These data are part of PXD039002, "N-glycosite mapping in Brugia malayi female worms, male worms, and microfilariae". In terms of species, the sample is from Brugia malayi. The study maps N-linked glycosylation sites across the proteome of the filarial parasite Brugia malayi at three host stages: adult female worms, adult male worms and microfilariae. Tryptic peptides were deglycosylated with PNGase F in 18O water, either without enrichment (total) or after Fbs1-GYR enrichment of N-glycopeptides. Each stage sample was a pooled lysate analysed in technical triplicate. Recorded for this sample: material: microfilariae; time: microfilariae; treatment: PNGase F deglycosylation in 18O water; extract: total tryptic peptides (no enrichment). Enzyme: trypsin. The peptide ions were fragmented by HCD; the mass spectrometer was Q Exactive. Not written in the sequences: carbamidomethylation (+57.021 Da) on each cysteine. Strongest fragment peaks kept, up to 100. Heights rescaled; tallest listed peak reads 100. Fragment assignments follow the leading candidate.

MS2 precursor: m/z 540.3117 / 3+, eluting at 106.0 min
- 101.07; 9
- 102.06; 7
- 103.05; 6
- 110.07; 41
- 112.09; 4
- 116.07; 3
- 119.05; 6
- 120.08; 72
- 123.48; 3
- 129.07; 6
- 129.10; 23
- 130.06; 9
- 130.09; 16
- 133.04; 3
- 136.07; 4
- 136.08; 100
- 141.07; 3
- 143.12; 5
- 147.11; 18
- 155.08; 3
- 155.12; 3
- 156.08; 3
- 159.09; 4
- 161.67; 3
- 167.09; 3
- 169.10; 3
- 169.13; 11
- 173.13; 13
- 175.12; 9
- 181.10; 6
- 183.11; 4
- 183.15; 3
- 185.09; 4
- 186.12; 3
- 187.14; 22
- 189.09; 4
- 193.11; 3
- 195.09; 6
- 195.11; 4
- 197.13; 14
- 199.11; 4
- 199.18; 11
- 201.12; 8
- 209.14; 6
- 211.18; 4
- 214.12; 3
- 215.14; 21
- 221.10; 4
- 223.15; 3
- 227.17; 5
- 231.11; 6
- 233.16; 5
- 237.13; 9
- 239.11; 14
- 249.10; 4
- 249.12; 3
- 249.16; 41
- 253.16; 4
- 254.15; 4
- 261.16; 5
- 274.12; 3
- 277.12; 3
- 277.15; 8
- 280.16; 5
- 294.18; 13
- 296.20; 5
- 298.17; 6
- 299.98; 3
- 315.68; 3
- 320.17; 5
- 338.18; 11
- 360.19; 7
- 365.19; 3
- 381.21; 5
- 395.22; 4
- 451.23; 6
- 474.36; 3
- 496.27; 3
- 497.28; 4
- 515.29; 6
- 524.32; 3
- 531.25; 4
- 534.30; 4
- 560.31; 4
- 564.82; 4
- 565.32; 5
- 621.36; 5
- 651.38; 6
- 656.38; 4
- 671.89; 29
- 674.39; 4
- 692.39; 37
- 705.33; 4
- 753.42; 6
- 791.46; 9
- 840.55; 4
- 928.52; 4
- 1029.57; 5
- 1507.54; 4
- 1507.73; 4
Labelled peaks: y1 at 147.11; y2 at 294.18; y3 at 395.22; y4 at 496.27; y5²⁺ at 298.17; y6 at 692.39; y7 at 791.46; y8 at 928.52; y9 at 1029.57; y9²⁺ at 515.29; y10²⁺ at 564.82; y11²⁺ at 621.36; y12²⁺ at 671.89; y13²⁺ at 753.42; b2 at 277.15; y1-H2O at 129.10; y1-NH3 at 130.09; y6-H2O at 674.39; b3-H2O at 360.19; a2 at 249.16; p-H2O³⁺ at 534.30; int. VP-CO at 169.13; int. VT-CO at 173.13; int. VT-H2O at 183.11; int. TL-CO at 187.14; int. VP at 197.13; int. VT at 201.12; int. HV-CO at 209.14; int. TL at 215.14; int. TH-H2O at 221.10; int. TF-H2O at 231.11; int. HV at 237.13; int. TH at 239.11; int. TF at 249.12; int. VPV at 296.20; int. VTH-H2O at 320.17; int. VTH at 338.18; H immonium at 110.07; F immonium at 120.08; Y immonium at 136.08; y10²⁺ 13C at 565.32
Matches:
#1 LYTLVTHVPVTTFK	very high
Mods: none | Theoretical neutral mass: 1617.9130 Da | Matched intensity: 71% | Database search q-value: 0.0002 | From protein: Large ribosomal subunit protein eL31 (bma-rpl-31, A0A1P6C8A8) | Position in protein: 126-139 | Residues the ladder does not order: none